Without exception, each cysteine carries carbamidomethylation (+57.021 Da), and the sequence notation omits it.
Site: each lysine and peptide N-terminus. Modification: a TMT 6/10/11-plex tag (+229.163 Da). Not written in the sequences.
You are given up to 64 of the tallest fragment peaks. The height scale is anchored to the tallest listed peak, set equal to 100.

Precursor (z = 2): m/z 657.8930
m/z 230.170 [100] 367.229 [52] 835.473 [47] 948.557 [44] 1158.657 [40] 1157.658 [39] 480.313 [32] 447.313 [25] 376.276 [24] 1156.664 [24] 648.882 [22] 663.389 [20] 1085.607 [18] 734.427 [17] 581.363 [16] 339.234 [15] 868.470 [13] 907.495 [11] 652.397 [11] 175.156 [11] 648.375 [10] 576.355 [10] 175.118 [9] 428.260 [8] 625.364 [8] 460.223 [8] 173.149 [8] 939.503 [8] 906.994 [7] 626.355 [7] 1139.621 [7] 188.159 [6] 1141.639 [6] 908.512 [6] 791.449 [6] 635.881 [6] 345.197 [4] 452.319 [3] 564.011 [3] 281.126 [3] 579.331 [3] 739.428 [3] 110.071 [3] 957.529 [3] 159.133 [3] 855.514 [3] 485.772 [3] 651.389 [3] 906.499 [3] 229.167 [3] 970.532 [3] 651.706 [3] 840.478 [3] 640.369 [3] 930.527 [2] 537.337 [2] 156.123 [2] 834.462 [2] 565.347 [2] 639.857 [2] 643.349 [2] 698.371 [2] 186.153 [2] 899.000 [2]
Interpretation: HLTASEAK, 0.99
Modifications: only the fixed ones | Elemental formula: C52[13C]8H101N13[15N]2O17 | Calculated monoisotopic mass: 1313.7709 Da | Share of listed intensity explained: 60% | Cleavages seen: 7 of 7 | Taxon: Mus musculus | Neutral mass: 1313.771 Da | Stretches of unproven order: none
Fragment assignments: {"110.071": "immonium H", "230.170": "tag ion", "339.234": "a1", "367.229": "b1", "376.276": "y1", "447.313": "y2", "452.319": "a2", "480.313": "b2", "576.355": "y3", "581.363": "b3", "648.882": "precursor-H2O 2+", "652.397": "b4", "663.389": "y4", "734.427": "y5", "739.428": "b5", "835.473": "y6", "840.478": "a6", "868.470": "b6", "939.503": "b7", "948.557": "y7"}

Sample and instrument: The sample is from Mus musculus. Recorded for this sample: material: bone marrow myeloid progenitor cells (Lineage- Sca1- Kit+); genotypes mixed: control (Elp3 floxed) and Elp3-deficient (Elp3 floxed vav-iCre), 3 each. The digestion used trypsin. The mass spectrometer was Q Exactive.